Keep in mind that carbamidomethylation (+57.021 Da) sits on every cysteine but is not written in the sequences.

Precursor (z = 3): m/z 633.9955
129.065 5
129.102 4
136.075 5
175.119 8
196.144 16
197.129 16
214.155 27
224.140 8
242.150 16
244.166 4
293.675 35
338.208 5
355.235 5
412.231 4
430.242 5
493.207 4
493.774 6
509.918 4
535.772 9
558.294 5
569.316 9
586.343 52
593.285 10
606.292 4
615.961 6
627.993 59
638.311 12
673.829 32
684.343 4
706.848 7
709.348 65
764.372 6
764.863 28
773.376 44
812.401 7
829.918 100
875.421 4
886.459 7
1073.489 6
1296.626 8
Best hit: QILQAACETLADPASRR - firm, 99%
Modified residues: only the fixed ones
Explained intensity: 83%
Bonds covered: 10 of 16
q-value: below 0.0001
Protein match: ARC6 IMS domain-containing protein (KIW84_060142, A0A9D4W021)
Protein positions: 132-148
Taxon: Pisum sativum
Measured neutral mass: 1898.965 Da
Peak annotations: y1 at 175.119, a2 at 214.155, b2-18 at 224.140, b2 at 242.150, y5^2 at 293.675, b3-17 at 338.208, b3 at 355.235, internal-PASR at 412.231, y9^2 at 493.774, y10^2 at 558.294, y5-17 at 569.316, y5 at 586.343, prec-18^3 at 627.993, y11^2 at 638.311, y12^2 at 673.829, y6-17 at 684.343, y13^2 at 709.348, y14-18^2 at 764.372, y14-17^2 at 764.863, y14^2 at 773.376, y15^2 at 829.918, y16^2 at 886.459, b12-18 at 1296.626

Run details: The sample analysed here came from Lathyrus oleraceus. The study asks how lipids move from the chloroplast envelope to the thylakoid membrane, testing for direct membrane contacts. Pea chloroplast membranes were split into inner envelope and thylakoid fractions and then separated on continuous sucrose gradients. Serial gradient fractions were profiled by proteomics to find proteins enriched in an intermediate-density membrane population. Sample details: material: chloroplast membrane fraction; extract: sucrose gradient membrane fraction, in-gel tryptic digest. The digest was prepared with trypsin. Data acquired on Orbitrap Eclipse.